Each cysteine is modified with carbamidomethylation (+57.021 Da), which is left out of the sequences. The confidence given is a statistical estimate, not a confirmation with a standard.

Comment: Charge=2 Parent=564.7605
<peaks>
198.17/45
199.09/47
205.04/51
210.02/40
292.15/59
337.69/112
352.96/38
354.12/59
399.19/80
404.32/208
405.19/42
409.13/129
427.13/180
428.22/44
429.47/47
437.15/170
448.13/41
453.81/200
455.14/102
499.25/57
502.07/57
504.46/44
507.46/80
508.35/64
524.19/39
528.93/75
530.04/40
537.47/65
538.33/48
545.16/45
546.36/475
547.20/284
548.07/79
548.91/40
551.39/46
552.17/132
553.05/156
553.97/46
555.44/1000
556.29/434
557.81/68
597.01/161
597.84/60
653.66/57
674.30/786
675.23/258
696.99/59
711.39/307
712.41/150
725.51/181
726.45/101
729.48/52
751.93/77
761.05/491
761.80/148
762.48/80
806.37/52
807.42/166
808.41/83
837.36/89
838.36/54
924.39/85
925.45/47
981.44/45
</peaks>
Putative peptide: FGSYPEWSR (confident)
PTMs: none
Molecular formula: C53H69N13O15
Calculated mass: 1127.5036 Da
Measured neutral mass: 1127.506 Da
Order taken from the database: W7-R9
Peak annotations: 205.04 (b2); 292.15 (b3); 337.69 (y5 2+); 427.13 (a4); 437.15 (b4-H2O); 448.13 (y3); 453.81 (y7-H2O 2+); 455.14 (b4); 524.19 (a5); 552.17 (b5); 555.44 (prec-H2O 2+); 674.30 (y5); 675.23 (y5 iso1); 837.36 (y6); 838.36 (y6 iso1); 924.39 (y7); 925.45 (y7 iso1); 981.44 (y8)

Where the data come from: The biological source of the sample is Chlamydomonas reinhardtii. Sample details: run type: fraction series; strain: UTEX 2337 (cell wall-less); material: whole cells; extract: nuclear extract (CelLytic PN kit); method: size exclusion fractionation (BioSep-SEC-s4000), Orbitrap Fusion; fraction: 14. The digest was prepared with trypsin. Fragment masses are of low resolution, good to about 0.5 m/z.